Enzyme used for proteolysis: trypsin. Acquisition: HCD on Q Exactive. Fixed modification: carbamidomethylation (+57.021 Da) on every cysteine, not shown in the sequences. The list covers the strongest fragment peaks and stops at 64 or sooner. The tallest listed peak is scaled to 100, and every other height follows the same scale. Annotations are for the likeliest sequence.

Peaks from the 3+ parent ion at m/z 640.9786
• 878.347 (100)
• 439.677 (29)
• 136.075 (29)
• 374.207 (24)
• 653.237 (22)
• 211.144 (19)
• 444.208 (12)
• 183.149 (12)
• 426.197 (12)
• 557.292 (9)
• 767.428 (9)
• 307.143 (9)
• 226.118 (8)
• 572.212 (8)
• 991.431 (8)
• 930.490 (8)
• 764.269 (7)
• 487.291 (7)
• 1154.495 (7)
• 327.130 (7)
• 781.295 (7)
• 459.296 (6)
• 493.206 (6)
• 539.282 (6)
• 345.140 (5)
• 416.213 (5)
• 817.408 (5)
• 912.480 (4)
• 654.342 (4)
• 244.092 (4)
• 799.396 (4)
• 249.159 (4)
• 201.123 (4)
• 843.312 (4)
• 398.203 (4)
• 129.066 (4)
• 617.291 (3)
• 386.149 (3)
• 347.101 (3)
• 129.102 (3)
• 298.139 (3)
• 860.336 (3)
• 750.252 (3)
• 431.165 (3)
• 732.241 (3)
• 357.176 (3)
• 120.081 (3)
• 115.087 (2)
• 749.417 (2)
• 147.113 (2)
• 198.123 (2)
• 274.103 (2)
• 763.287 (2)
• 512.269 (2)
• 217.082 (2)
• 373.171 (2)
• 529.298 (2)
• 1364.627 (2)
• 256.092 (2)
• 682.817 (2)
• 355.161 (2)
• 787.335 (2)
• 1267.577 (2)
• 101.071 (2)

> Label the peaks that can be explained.
y(1): 147.113
y(2): 307.143
y(4): 493.206
y(5): 653.237
y(6): 781.295
y(7): 878.347
y(7) 2+: 439.677
y(8): 991.431
y(9): 1154.495
y(10): 1267.577
y(11): 1364.627
y(11) 2+: 682.817
b(2): 129.066
b(3): 244.092
b(4): 345.140
b(5): 444.208
b(6): 557.292
b(7): 654.342
b(8): 767.428
b(9): 930.490
y(1)-H2O: 129.102
y(6)-H2O: 763.287
y(6)-NH3: 764.269
y(7)-H2O: 860.336
y(7)-NH3 2+: 431.165
b(4)-H2O: 327.130
b(5)-H2O: 426.197
b(6)-H2O: 539.282
b(8)-H2O: 749.417
b(9)-H2O: 912.480
a(2): 101.071
a(5): 416.213
a(6): 529.298
internal IP-CO: 183.149
internal PQ-CO: 198.123
internal TV: 201.123
internal IP: 211.144
internal DT: 217.082
internal PQ: 226.118
internal GDT-H2O: 256.092
internal GDT: 274.103
internal CGE: 347.101
internal GDTV: 373.171
internal PLY: 374.207
internal PQC: 386.149
internal IPLY: 487.291
internal PQCGE: 572.212
internal PQCGEC: 732.241
imm. Y: 136.075

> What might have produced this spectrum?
{"AGDTVIPLYIPQCGECK": 0.99}

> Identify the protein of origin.
Alcohol dehydrogenase class-3 (ADH5, P11766), residues 85 to 101.

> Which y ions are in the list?
y1, y2, y4, y5, y6, y7, y8, y9, y10 and y11.

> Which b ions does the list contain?
b2, b3, b4, b5, b6, b7, b8 and b9.

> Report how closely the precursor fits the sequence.
The error is +1.0 ppm, given a calculated m/z of 640.9780.